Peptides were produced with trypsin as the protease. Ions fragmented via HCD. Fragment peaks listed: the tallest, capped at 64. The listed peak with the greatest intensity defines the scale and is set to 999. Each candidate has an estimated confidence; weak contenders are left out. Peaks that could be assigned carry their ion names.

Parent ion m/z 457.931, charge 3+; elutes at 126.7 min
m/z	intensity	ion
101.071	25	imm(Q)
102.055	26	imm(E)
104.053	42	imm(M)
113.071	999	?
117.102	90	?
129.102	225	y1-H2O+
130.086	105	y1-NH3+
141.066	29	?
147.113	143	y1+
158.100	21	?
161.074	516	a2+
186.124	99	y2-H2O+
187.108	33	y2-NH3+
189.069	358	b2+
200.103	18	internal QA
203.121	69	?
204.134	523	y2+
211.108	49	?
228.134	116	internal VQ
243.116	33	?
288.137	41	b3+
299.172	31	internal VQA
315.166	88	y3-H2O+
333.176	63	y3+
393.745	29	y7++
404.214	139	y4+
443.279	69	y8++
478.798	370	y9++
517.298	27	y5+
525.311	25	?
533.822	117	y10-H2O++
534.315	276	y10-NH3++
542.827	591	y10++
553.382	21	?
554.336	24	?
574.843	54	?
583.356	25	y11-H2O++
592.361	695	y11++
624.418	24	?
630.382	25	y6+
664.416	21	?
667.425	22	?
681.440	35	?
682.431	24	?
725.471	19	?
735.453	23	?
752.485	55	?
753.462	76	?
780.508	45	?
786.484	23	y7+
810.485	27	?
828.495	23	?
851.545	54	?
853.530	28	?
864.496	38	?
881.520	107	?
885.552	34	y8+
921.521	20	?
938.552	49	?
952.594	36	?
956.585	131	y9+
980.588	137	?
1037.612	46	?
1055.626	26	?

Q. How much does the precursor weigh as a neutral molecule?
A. The value is 1370.771 Da, the product of (m/z − 1.00728) and 3.

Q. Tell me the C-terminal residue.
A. Residue: lysine (K).

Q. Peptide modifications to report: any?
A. No.

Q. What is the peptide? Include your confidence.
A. GMVQAVRLIAEGK (99%)

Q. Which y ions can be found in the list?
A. y1, y2, y3, y4, y5, y6, y7, y8, y9, y10 and y11.

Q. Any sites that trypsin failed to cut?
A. Cleavage was missed after R7, for a total of 1.

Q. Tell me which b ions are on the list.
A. b2 and b3.